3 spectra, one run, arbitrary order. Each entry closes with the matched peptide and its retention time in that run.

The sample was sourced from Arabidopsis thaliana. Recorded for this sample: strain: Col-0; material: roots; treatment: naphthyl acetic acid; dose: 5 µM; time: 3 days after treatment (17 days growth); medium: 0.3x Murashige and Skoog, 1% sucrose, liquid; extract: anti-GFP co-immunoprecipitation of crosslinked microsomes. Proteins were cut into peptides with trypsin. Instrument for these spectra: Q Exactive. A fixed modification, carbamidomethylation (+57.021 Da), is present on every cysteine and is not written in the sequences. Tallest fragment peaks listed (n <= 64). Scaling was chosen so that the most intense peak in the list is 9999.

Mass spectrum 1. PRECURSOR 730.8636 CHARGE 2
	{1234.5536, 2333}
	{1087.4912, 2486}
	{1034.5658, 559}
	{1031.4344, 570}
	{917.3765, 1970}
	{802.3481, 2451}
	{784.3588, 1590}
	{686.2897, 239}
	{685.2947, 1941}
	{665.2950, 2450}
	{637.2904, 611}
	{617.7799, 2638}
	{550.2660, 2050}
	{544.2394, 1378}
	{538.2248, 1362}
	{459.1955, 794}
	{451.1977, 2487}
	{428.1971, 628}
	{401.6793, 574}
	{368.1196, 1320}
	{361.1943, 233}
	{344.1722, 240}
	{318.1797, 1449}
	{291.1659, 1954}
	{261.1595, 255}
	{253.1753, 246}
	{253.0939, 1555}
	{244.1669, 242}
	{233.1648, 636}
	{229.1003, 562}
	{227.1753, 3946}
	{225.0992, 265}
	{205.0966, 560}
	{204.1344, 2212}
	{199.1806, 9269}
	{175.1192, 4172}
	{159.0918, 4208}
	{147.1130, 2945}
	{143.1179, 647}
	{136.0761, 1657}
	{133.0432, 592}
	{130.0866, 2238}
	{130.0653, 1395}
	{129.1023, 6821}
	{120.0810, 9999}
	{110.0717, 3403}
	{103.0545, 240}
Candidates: {"LLFGLDHDVCSGK": 0.99}
Peak assignments: 147.1130: y1 +K; 204.1344: y2 +G; 291.1659: y3 +S; 451.1977: y4 +C; 550.2660: y5 +V; 665.2950: y6 +D; 802.3481: y7 +H; 401.6793: y7 2+; 917.3765: y8 +D; 459.1955: y8 2+; 1087.4912: y10 +GL; 1234.5536: y11 +F; 617.7799: y11 2+; 227.1753: b2 +LL; 129.1023: y1-H2O; 130.0866: y1-NH3; 199.1806: a2; 205.0966: internal FG; 225.0992: internal DH-CO; 233.1648: internal LF-CO; 253.0939: internal DH; 261.1595: internal LF; 318.1797: internal LFG; 368.1196: internal DHD; 110.0717: imm. H; 120.0810: imm. F; 133.0432: imm. C(cam)
Eluted at 58.0 min

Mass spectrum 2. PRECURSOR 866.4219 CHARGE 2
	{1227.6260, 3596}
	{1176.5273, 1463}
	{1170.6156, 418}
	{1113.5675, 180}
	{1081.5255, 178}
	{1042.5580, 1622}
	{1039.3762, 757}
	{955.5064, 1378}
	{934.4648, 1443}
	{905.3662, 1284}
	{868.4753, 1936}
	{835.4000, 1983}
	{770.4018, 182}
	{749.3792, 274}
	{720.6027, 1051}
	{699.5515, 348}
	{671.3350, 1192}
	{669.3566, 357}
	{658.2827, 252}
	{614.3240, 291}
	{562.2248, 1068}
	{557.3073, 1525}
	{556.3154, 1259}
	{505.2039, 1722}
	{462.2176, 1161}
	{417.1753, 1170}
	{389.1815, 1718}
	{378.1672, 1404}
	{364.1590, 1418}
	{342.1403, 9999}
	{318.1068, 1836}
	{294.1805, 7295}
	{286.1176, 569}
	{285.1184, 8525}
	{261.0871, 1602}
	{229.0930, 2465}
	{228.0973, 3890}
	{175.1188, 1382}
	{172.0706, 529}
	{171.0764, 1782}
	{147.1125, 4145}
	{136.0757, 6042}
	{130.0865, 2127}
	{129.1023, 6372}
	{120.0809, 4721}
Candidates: {"(+42.01)-AGGGGYGGASGKVDYVFK": 0.99}
Peak assignments: 147.1125: y1 +K; 294.1805: y2 +F; 556.3154: y4 +YV; 671.3350: y5 +D; 770.4018: y6 +V; 1042.5580: y9 +SGK; 1170.6156: y11 +GA; 1227.6260: y12 +G; 614.3240: y12 2+; 171.0764: b2 +(+42.01)-AG; 228.0973: b3 +G; 285.1184: b4 +G; 342.1403: b5 +G; 505.2039: b6 +Y; 562.2248: b7 +G; 1176.5273: b14; 129.1023: y1-H2O; 130.0865: y1-NH3; 172.0706: internal GGG; 229.0930: internal GGGG; 378.1672: internal VDY; 120.0809: imm. F; 136.0757: imm. Y
Eluted at 55.1 min

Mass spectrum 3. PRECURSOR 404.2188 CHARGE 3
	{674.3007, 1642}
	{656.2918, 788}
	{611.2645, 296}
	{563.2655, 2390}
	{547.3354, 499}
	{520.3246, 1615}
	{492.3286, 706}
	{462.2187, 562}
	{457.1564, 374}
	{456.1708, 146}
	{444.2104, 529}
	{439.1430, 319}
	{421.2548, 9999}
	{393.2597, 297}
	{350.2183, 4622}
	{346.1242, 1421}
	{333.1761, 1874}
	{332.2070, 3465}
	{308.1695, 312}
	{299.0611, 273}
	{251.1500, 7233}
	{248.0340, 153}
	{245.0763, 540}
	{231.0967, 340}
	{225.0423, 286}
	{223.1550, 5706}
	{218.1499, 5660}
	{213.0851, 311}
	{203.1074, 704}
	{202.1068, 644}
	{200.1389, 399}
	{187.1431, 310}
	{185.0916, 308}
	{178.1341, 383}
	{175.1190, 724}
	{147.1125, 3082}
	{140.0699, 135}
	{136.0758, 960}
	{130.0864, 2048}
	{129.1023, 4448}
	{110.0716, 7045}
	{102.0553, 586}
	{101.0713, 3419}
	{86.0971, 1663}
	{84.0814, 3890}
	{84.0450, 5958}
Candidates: {"HLVAVQTEDAK": 0.99}
Peak assignments: 147.1125: y1 +K; 218.1499: y2 +A; 333.1761: y3 +D; 462.2187: y4 +E; 563.2655: y5 +T; 251.1500: b2 +HL; 350.2183: b3 +V; 421.2548: b4 +A; 520.3246: b5 +V; 129.1023: y1-H2O; 130.0864: y1-NH3; 200.1389: y2-H2O; 444.2104: y4-H2O; 674.3007: y6-NH3; 332.2070: b3-H2O; 223.1550: a2; 393.2597: a4; 492.3286: a5; 213.0851: internal TE-H2O; 231.0967: internal TE; 245.0763: internal ED; 346.1242: internal TED; 84.0450: imm. E-H2O; 84.0814: imm. K-NH3; 86.0971: imm. L/I; 101.0713: imm. Q; 102.0553: imm. E; 110.0716: imm. H
Eluted at 28.0 min